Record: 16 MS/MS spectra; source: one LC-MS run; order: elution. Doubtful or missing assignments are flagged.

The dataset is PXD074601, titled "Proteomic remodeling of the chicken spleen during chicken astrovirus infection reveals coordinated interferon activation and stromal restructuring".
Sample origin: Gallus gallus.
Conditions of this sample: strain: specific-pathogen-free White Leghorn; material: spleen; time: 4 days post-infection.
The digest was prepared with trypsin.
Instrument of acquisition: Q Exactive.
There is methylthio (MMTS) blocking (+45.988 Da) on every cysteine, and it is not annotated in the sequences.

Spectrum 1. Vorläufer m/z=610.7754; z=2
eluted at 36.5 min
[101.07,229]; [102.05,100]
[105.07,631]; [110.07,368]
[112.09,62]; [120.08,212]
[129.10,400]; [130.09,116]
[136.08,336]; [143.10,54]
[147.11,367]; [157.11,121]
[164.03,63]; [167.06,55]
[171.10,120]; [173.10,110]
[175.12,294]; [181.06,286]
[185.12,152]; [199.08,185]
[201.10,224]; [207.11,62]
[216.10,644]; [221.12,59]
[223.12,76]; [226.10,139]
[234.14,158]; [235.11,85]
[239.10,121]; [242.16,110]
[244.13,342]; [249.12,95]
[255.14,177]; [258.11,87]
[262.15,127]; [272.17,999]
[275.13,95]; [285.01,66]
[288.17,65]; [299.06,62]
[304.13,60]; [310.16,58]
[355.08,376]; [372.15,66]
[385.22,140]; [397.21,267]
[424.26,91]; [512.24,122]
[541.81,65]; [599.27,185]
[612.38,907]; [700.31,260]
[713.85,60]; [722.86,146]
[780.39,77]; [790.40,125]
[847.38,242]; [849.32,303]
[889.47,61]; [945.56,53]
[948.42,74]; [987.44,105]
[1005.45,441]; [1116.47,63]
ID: SQGTFTSDYSK [99%]
Explained intensity: 32% | Bonds covered: 9 of 10 | Cleavage: one end was not made by the enzyme
Peak assignments: 216.10 is b2; 1005.45 is y9; 129.10 is y1-H2O; 147.11 is y1; 136.08 is imm Y; 397.21 is y3; 700.31 is y6; 847.38 is y7; 120.08 is imm F; 599.27 is y5; 234.14 is y2; 512.24 is y4; 130.09 is y1-NH3; 987.44 is y9-H2O; 948.42 is y8; 1116.47 is y10-NH3

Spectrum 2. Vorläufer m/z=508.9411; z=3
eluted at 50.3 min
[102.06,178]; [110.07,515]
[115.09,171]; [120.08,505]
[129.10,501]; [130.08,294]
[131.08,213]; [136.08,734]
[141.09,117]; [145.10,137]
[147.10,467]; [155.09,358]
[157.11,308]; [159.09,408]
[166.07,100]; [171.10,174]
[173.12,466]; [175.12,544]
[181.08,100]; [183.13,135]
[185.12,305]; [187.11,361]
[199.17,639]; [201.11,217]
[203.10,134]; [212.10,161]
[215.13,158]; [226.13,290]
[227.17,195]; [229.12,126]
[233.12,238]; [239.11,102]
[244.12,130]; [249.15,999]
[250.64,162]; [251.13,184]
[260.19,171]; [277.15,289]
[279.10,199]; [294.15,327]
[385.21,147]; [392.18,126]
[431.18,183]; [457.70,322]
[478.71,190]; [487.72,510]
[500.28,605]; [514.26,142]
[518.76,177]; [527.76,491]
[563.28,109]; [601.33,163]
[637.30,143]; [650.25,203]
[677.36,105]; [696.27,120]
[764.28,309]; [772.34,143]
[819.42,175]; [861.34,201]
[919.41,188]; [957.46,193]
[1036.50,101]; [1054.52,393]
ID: ILATAPSNELEHTK isolated at M+1 [85%]
Explained intensity: 17% | Bonds covered: 5 of 13
Peak assignments: 110.07 is imm H; 129.10 is y1-H2O; 527.76 is y9(2+); 1054.52 is y9; 227.17 is b2; 957.46 is y8; 102.06 is imm E; 518.76 is y9-H2O(2+); 514.26 is y4; 563.28 is y10(2+); 1036.50 is y9-H2O

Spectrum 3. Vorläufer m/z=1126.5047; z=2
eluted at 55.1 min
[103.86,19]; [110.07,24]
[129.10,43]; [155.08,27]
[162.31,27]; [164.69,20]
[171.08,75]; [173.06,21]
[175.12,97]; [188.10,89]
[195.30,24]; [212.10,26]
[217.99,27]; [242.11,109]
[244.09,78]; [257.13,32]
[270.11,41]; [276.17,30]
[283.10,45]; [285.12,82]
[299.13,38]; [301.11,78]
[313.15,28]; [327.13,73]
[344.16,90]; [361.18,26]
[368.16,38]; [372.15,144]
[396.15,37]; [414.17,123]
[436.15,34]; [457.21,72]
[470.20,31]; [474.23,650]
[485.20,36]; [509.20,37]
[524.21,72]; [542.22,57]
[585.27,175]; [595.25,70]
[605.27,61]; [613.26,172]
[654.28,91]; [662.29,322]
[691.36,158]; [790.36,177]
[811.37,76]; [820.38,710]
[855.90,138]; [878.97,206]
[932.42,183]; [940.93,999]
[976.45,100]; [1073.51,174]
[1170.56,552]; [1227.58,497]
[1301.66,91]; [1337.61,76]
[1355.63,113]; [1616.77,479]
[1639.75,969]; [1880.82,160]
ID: GDAGAP(ox)GAP(ox)GNQGPP(ox)GLQGMP(ox)GER [75%]
Peak assignments: 940.93 is y19(2+); 1639.75 is y16; 820.38 is y16(2+); 474.23 is y4; 1170.56 is y11; 1227.58 is y12; 662.29 is y6; 932.42 is y19-NH3(2+); 790.36 is y7; 1073.51 is y10; 613.26 is b8; 372.15 is b5; 855.90 is y17(2+); 1355.63 is y13; 242.11 is int(GAP(ox)); 976.45 is y20(2+); 175.12 is y1; 344.16 is y3-NH3; 285.12 is int(P(ox)GN); 244.09 is b3; 301.11 is b4; 811.37 is y16-H2O(2+); 171.08 is int(P(ox)G); 457.21 is y4-NH3; 524.21 is b7-H2O; 595.25 is b8-H2O; 605.27 is y5; 542.22 is b7; 283.10 is b4-H2O; 299.13 is int(GAP(ox)G); 485.20 is b6; 470.20 is int(P(ox)GNQG); 313.15 is int(AGAP(ox)); 155.08 is int(GP); 361.18 is y3; 173.06 is b2

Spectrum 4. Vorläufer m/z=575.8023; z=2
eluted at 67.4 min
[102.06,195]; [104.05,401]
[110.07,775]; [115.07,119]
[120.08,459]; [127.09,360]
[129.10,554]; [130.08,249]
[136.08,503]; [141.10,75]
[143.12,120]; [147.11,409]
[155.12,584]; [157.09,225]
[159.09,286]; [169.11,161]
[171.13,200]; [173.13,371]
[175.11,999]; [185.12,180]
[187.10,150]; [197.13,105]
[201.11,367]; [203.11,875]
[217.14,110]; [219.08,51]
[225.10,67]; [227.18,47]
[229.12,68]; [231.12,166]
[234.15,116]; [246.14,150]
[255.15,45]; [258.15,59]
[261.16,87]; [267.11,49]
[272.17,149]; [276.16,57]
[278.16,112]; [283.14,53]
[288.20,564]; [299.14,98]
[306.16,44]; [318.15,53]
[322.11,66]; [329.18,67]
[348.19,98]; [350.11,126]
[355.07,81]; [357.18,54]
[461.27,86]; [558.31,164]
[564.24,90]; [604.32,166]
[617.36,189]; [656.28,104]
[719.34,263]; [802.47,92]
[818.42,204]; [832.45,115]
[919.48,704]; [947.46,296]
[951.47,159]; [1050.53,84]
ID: VMSNTLTDLR isolated at M+1 [99%]
Explained intensity: 16% | Bonds covered: 5 of 9
Peak assignments: 919.48 is y8; 288.20 is y2; 104.05 is imm M; 617.36 is y5; 231.12 is b2; 832.45 is y7; 1050.53 is y9; 318.15 is b3

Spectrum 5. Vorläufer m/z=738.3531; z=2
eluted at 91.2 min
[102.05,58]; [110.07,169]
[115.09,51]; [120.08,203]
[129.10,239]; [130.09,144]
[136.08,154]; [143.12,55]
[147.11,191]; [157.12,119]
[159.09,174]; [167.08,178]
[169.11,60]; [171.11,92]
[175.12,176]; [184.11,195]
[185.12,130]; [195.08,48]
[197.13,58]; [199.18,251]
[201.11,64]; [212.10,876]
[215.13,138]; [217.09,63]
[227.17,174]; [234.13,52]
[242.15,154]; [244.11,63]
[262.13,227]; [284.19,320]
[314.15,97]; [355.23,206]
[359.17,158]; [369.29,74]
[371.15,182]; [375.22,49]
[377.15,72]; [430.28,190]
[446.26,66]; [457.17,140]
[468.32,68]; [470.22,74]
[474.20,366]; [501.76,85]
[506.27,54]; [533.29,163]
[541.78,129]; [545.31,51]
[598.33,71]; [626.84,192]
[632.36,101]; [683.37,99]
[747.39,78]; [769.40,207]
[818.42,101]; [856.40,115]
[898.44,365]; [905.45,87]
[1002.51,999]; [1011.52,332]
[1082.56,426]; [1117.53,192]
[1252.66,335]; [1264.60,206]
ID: PNFDPSADVSALDK [99%]
Explained intensity: 43% | Bonds covered: 11 of 13
Peak assignments: 1002.51 is y10; 212.10 is b2; 474.20 is b4; 1264.60 is y12; 120.08 is imm F; 184.11 is a2; 1117.53 is y11; 147.11 is y1; 371.15 is int(DPSA); 533.29 is y5; 359.17 is b3; 130.09 is y1-NH3; 457.17 is b4-NH3; 632.36 is y6; 818.42 is y8; 905.45 is y9; 501.76 is y10(2+); 747.39 is y7; 470.22 is int(PSADV); 377.15 is int(NFD); 446.26 is y4; 375.22 is y3; 195.08 is b2-NH3

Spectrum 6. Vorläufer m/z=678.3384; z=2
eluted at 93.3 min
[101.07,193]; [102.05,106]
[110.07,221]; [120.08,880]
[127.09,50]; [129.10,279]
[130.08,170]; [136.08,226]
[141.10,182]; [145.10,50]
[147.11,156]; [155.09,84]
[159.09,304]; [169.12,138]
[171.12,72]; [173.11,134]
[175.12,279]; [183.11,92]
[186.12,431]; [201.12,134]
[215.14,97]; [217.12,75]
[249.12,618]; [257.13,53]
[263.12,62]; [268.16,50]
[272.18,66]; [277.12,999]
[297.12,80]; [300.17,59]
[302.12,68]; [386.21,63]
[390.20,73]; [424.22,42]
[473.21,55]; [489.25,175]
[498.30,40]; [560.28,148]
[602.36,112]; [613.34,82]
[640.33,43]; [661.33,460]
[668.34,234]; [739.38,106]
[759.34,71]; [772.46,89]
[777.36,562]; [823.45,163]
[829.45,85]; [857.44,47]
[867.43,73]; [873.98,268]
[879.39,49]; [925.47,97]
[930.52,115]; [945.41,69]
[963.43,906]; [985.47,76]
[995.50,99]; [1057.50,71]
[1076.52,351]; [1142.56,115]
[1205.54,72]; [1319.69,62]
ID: NVFGAQAPFGGYK [80%]
Peak assignments: 120.08 is imm F; 668.34 is y6; 136.08 is imm Y; 489.25 is b5; 147.11 is y1; 1142.56 is y11; 739.38 is y7; 995.50 is y10; 867.43 is y8; 424.22 is y4

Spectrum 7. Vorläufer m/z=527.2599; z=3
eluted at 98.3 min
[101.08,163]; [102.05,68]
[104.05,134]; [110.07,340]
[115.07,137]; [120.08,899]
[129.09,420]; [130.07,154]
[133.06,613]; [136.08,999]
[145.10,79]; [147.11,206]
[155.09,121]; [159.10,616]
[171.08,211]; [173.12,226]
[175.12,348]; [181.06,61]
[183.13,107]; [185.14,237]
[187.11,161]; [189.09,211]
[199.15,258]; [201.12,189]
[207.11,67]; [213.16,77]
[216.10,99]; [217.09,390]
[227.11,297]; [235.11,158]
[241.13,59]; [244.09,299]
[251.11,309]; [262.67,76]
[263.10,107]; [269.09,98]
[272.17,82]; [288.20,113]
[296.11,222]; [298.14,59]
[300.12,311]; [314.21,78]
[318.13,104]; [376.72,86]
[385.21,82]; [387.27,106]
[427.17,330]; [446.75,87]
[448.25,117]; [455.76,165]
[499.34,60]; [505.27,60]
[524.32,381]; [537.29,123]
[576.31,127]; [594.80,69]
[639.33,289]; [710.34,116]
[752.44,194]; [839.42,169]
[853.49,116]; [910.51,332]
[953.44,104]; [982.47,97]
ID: DQFDYGTLDHVIR isolated at M+1 [99%]
Explained intensity: 34% | Bonds covered: 10 of 12
Peak assignments: 136.08 is imm Y; 120.08 is imm F; 175.12 is y1; 110.07 is imm H; 910.51 is y8; 244.09 is b2; 752.44 is y6; 455.76 is y8(2+); 537.29 is y9(2+); 853.49 is y7; 288.20 is y2; 387.27 is y3; 216.10 is a2; 446.75 is y8-H2O(2+); 376.72 is y6(2+); 262.67 is y4(2+); 594.80 is y10(2+)

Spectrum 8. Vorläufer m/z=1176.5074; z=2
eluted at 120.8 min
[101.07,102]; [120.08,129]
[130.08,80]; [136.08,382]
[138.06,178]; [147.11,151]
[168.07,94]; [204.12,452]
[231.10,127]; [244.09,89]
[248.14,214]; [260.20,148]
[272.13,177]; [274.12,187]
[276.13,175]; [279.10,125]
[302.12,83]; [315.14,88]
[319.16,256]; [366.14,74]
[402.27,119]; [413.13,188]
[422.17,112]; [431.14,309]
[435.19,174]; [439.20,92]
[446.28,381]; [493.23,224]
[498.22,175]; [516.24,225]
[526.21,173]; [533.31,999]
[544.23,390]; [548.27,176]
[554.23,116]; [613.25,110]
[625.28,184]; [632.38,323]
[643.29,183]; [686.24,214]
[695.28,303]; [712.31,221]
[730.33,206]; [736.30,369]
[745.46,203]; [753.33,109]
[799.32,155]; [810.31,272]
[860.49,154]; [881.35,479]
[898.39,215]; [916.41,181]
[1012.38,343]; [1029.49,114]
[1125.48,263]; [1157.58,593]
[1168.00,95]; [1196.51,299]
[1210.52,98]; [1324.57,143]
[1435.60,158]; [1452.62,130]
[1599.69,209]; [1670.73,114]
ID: QFYDQAFQQALMADSDSSN(deam)GK [90%]
Explained intensity: 38% | Bonds covered: 15 of 20
Peak assignments: 881.35 is y9; 136.08 is imm Y; 736.30 is b6-NH3; 1012.38 is y10; 695.28 is y7; 1196.51 is y12; 810.31 is y8; 1125.48 is y11; 319.16 is y3; 493.23 is y5; 248.14 is a2; 1599.69 is y15; 276.13 is b2; 1435.60 is y14-NH3; 147.11 is y1; 1324.57 is y13; 1452.62 is y14; 120.08 is imm F; 1670.73 is y16; 422.17 is b3-NH3; 753.33 is b6; 101.07 is a1; 1210.52 is b10-NH3; 1168.00 is prec-NH3(2+); 439.20 is b3

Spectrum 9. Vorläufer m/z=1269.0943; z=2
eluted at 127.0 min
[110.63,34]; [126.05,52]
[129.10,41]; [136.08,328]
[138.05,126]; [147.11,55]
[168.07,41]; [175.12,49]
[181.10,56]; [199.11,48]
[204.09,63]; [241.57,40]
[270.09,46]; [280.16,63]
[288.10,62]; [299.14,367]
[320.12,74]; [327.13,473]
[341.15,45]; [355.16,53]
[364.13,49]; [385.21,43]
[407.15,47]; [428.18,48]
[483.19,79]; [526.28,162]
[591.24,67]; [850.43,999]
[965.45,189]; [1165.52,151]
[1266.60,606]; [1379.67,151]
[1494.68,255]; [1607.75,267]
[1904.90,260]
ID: YYMSSPTVLDITAEDPSENYIK isolated at M+1 [90%]
Explained intensity: 75% | Bonds covered: 9 of 21
Peak assignments: 850.43 is y7; 1266.60 is y11; 327.13 is b2; 299.14 is a2; 136.08 is imm Y; 1607.75 is y14; 1494.68 is y13; 965.45 is y8; 1379.67 is y12; 1165.52 is y10; 591.24 is int(PSENY); 181.10 is int(PT-H2O); 147.11 is y1; 199.11 is int(PT); 407.15 is int(ENY); 385.21 is int(SPTV); 129.10 is y1-H2O

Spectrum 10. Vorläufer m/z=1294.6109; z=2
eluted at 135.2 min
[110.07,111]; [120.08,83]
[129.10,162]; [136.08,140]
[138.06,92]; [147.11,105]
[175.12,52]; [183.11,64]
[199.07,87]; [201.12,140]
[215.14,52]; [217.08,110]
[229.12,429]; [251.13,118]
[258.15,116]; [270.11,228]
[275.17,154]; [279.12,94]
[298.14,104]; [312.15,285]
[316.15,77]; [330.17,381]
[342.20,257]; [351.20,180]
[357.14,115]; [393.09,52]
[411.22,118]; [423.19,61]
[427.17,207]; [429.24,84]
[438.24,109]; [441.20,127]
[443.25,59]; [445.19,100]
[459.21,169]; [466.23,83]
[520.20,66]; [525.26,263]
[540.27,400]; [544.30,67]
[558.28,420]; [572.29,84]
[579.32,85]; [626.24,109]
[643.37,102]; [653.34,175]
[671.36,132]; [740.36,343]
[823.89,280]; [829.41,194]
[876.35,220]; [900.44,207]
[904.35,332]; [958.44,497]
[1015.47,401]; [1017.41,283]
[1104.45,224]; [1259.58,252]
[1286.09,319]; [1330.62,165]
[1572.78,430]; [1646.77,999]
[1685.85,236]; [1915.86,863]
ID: VELSEIPGDPGSDYINASYIDGFK isolated at M+2 [90%]
Explained intensity: 57% | Bonds covered: 12 of 23
Peak assignments: 1646.77 is y15; 1915.86 is y18; 958.44 is y18(2+); 229.12 is b2; 558.28 is b5; 540.27 is b5-H2O; 330.17 is int(ELS); 312.15 is int(ELS-H2O); 823.89 is y15(2+); 342.20 is b3; 270.11 is int(PGD); 900.44 is y8; 829.41 is y7; 351.20 is y3; 459.21 is int(ELSE); 129.10 is y1-H2O; 201.12 is a2; 136.08 is imm Y; 671.36 is b6; 411.22 is b4-H2O; 357.14 is int(DPGS); 217.08 is int(SE); 147.11 is y1; 643.37 is a6; 199.07 is int(SE-H2O); 579.32 is y5; 429.24 is b4; 466.23 is y4; 120.08 is imm F; 520.20 is int(PGSDY); 443.25 is int(LSEI)

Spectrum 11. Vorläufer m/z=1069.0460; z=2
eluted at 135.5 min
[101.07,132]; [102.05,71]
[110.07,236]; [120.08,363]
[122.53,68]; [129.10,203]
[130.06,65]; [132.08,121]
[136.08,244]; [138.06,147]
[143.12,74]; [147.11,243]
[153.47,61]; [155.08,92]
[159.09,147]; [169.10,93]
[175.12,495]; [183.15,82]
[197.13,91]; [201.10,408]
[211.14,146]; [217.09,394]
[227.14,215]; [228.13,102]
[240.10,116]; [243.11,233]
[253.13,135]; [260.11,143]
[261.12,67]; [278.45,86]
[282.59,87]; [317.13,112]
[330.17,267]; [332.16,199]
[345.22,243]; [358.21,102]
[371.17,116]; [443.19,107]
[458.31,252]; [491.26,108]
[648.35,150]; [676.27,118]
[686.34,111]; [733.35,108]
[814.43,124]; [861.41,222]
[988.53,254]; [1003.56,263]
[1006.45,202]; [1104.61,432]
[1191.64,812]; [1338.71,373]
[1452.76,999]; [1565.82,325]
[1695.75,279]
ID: AENQQLNFSTGNFNILAVR isolated at M+1 [99%]
Explained intensity: 46% | Bonds covered: 10 of 18
Peak assignments: 1452.76 is y13; 1191.64 is y11; 175.12 is y1; 1104.61 is y10; 1338.71 is y12; 120.08 is imm F; 1565.82 is y14; 1003.56 is y9; 458.31 is y4; 345.22 is y3; 243.11 is int(NQ); 101.07 is imm Q; 371.17 is int(NQQ); 443.19 is b4; 228.13 is int(LN); 102.05 is imm E

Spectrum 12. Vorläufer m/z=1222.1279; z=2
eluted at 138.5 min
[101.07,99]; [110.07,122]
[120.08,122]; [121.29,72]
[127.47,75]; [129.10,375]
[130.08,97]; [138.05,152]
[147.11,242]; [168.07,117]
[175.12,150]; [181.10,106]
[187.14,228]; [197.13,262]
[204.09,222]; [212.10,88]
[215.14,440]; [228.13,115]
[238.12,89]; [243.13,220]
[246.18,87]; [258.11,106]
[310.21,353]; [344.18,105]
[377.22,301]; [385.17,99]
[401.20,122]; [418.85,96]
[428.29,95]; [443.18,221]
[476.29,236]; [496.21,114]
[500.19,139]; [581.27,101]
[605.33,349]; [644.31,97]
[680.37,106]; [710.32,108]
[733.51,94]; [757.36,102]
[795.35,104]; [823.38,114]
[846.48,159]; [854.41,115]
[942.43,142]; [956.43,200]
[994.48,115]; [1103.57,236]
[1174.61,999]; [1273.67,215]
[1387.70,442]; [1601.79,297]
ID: ITLEGPTEDVNVAQEQIEVMVK isolated at M+1 [99%]
Explained intensity: 65% | Bonds covered: 12 of 21
Peak assignments: 1174.61 is y10; 1387.70 is y12; 215.14 is b2; 129.10 is y1-H2O; 310.21 is b3-H2O; 605.33 is y5; 377.22 is y3; 1601.79 is y14; 197.13 is b2-H2O; 147.11 is y1; 476.29 is y4; 1103.57 is y9; 187.14 is a2; 443.18 is int(PTED); 243.13 is int(LE); 1273.67 is y11; 846.48 is y7; 401.20 is int(TLEG); 258.11 is int(QE); 344.18 is int(TLE); 101.07 is imm Q; 385.17 is int(EGPT); 246.18 is y2

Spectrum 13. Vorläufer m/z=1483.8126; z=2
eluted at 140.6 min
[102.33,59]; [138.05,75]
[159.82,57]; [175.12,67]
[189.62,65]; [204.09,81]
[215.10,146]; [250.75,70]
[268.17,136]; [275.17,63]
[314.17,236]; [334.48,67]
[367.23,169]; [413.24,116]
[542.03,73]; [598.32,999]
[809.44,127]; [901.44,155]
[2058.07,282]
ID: DVVVEPAVVPEPIAVESPIAAVSVPPQEK isolated at M+1 [60%]
Peak assignments: 598.32 is y5; 2058.07 is y20; 314.17 is b3; 367.23 is int(PAVV); 215.10 is b2; 268.17 is int(PAV); 809.44 is b8; 413.24 is b4

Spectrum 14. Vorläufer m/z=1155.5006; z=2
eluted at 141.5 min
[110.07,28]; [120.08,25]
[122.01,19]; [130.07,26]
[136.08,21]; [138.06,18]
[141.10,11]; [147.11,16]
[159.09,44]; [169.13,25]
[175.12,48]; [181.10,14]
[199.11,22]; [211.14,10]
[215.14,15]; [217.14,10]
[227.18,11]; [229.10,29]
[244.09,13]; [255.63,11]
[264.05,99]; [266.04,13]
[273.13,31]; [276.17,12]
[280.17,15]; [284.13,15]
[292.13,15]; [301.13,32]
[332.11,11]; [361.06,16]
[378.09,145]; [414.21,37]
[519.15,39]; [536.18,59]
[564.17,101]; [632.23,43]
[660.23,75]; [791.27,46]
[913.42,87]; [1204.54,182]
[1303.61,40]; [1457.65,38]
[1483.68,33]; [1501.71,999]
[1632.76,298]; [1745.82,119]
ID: CNNWLMPTVYQGMYNATTR isolated at M+1 [99%]
Explained intensity: 80% | Bonds covered: 10 of 18
Peak assignments: 1501.71 is y13; 1632.76 is y14; 1204.54 is y10; 378.09 is b3; 564.17 is b4; 264.05 is b2; 913.42 is y8; 660.23 is b5-NH3; 536.18 is a4; 175.12 is y1; 791.27 is b6-NH3; 159.09 is imm W; 1303.61 is y11; 301.13 is int(NW); 273.13 is int(NW-CO); 199.11 is int(PT); 136.08 is imm Y; 122.01 is a1; 361.06 is b3-NH3; 292.13 is int(YQ); 181.10 is int(PT-H2O); 276.17 is y2

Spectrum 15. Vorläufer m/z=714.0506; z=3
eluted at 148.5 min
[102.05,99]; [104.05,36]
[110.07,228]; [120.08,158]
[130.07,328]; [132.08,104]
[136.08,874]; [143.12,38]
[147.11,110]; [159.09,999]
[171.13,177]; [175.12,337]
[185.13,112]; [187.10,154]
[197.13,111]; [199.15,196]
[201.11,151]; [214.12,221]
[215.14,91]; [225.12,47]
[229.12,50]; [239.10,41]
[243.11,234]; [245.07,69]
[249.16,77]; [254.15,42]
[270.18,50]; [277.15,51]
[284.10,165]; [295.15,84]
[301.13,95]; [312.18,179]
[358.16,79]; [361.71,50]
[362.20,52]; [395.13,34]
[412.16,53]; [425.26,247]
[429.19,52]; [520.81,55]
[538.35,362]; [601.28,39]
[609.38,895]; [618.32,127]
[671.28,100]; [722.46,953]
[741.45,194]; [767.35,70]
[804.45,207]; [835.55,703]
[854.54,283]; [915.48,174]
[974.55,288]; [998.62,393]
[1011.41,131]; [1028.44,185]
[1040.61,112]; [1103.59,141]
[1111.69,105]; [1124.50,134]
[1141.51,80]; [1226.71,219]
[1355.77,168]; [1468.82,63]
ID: WNQNQLEDLYLIALIHR isolated at M+1 [99%]
Explained intensity: 67% | Bonds covered: 14 of 16
Peak assignments: 159.09 is imm W; 722.46 is y6; 609.38 is y5; 136.08 is imm Y; 835.55 is y7; 998.62 is y8; 538.35 is y4; 175.12 is y1; 425.26 is y3; 110.07 is imm H; 1226.71 is y10; 1028.44 is b8; 312.18 is y2; 1355.77 is y11; 284.10 is b2-NH3; 1124.50 is b9-NH3; 1011.41 is b8-NH3; 185.13 is int(IA); 1111.69 is y9; 671.28 is b5; 102.05 is imm E; 301.13 is b2; 295.15 is y2-NH3; 1141.51 is b9; 358.16 is int(LED); 249.16 is int(LY-CO); 767.35 is b6-NH3; 245.07 is int(ED); 412.16 is b3-NH3; 429.19 is b3; 277.15 is int(LY); 229.12 is int(DL)

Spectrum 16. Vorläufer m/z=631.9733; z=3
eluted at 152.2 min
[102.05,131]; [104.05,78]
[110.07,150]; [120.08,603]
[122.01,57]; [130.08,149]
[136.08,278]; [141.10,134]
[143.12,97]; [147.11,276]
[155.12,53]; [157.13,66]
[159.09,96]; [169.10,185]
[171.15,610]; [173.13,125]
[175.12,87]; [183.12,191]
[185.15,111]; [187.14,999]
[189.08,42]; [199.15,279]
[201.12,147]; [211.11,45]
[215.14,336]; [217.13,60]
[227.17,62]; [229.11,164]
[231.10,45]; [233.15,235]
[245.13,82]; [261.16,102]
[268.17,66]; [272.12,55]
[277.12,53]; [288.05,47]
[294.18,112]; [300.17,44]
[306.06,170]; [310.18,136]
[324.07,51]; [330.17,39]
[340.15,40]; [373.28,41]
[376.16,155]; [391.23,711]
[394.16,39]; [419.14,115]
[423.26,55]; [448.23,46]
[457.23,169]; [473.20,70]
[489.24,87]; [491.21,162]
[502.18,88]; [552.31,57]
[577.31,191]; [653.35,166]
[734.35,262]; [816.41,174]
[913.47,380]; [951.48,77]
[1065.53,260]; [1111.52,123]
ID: TICSSILDTPYTEIYK isolated at M+1 [99%]
Explained intensity: 37% | Bonds covered: 8 of 15
Peak assignments: 187.14 is a2; 913.47 is y7; 215.14 is b2; 136.08 is imm Y; 147.11 is y1; 816.41 is y6; 306.06 is int(CSS-H2O); 457.23 is y7(2+); 653.35 is y5; 491.21 is int(PYTE); 310.18 is y2; 102.05 is imm E; 1111.52 is y9-H2O; 552.31 is y4; 423.26 is y3; 324.07 is int(CSS); 448.23 is y7-H2O(2+); 330.17 is int(LDT); 394.16 is int(YTE)